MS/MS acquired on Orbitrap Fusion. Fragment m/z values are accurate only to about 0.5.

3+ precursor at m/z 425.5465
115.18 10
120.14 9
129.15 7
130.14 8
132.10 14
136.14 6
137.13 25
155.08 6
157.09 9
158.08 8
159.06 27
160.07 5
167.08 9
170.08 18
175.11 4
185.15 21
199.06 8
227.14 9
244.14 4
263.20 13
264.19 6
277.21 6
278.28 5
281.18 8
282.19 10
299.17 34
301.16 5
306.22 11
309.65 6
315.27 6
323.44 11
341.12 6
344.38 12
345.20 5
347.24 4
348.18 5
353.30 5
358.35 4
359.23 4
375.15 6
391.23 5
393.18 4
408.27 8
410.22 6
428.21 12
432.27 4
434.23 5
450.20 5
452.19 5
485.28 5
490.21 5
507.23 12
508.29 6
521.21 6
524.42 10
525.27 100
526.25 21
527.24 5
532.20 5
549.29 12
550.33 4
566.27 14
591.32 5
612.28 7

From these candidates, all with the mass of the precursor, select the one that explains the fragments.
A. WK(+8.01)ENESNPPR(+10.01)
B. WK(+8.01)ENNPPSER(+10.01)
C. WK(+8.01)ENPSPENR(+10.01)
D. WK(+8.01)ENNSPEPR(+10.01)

Candidate C.

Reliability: confident, 99%
Explained peaks: 159.06: imm(W), 167.08: y1-18, 185.15: y1, 263.20: y4^2, 281.18: y2-18, 282.19: y2-17, 299.17: y2, 306.22: b2-17, 410.22: y3-18, 428.21: y3, 434.23: b3-18, 452.19: b3, 507.23: y4-18, 525.27: y4, 526.25: y4+i, 549.29: b4-17, 550.33: b4-17+i, 566.27: b4, 612.28: y5